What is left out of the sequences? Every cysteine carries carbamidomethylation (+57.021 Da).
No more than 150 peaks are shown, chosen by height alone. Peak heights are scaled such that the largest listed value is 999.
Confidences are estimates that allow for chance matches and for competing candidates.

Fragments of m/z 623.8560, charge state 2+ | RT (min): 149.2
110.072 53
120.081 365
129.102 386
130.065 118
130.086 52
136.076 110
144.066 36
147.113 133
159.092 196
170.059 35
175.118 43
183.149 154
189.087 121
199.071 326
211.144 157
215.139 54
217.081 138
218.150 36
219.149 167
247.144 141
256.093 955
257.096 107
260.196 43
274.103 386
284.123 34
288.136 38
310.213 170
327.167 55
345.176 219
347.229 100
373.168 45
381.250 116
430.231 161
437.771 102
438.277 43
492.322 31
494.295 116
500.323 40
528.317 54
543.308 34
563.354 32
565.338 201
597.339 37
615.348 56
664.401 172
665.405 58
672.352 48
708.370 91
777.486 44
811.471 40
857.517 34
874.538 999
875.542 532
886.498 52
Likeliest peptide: unassigned
Observed mass: 1245.697 Da

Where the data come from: The digesting enzyme was trypsin. Measured on Q Exactive.